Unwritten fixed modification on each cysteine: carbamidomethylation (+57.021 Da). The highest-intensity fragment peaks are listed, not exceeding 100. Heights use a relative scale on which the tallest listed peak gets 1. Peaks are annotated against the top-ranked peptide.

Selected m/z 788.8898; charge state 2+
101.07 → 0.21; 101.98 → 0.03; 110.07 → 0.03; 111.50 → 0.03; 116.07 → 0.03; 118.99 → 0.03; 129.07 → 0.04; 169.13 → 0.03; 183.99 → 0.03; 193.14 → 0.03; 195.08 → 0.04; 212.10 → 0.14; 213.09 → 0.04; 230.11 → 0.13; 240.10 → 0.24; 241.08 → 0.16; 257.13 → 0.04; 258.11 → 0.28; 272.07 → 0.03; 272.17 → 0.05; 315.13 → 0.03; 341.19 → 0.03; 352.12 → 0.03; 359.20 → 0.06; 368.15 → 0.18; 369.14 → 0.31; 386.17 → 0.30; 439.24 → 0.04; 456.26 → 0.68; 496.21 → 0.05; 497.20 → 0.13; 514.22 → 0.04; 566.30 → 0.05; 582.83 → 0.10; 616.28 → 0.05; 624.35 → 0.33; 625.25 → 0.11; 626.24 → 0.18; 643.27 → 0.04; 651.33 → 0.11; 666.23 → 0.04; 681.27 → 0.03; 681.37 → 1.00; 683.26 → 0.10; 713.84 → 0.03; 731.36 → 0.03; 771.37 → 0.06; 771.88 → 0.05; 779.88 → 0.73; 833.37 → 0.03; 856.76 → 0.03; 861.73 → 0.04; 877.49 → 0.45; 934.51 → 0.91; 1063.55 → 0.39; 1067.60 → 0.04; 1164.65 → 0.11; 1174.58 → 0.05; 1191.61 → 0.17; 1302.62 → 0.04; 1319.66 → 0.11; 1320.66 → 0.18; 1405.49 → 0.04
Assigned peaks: 116.07 (y1) | 272.17 (y2) | 359.20 (y3) | 456.26 (y4) | 624.35 (y6) | 681.37 (y7) | 341.19 (y7^2+) | 877.49 (y9) | 934.51 (y10) | 1063.55 (y11) | 1191.61 (y12) | 1319.66 (y13) | 258.11 (b2) | 386.17 (b3) | 514.22 (b4) | 643.27 (b5) | 731.36 (b14^2+) | 439.24 (y4-NH3) | 1174.58 (y12-NH3) | 651.33 (y13-H2O^2+) | 240.10 (b2-H2O) | 241.08 (b2-NH3) | 368.15 (b3-H2O) | 369.14 (b3-NH3) | 496.21 (b4-H2O) | 497.20 (b4-NH3) | 625.25 (b5-H2O) | 626.24 (b5-NH3) | 683.26 (b6-NH3) | 101.07 (a1) | 230.11 (a2) | 779.88 (p-H2O^2+) | 257.13 (int. QQ) | 315.13 (int. QEG)
Best match: QEQQEGPVGPAPSRP
Estimated confidence: 0.99
Modifications: none; Chemical formula: C66H105N21O24; Share of listed intensity explained: 84%; Backbone bonds with an ion: 11 of 14; Protein match: ATP-dependent RNA helicase DDX54 (DDX54, Q8TDD1); Protein's organism: Homo sapiens

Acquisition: Source organism: Homo sapiens. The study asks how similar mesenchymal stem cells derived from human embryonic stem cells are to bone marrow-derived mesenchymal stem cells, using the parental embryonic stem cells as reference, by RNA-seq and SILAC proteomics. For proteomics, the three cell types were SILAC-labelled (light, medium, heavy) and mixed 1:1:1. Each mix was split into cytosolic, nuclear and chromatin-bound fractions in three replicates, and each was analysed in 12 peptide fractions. Sample details: material: cultured cells; method: SILAC triplex (light, medium, heavy), Q Exactive HCD DDA; mixed cell types: embryonic stem cells, embryonic stem cell-derived MSC, bone marrow-derived MSC; extract: chromatin-bound protein fraction; fraction: 2. Fragmentation type: HCD.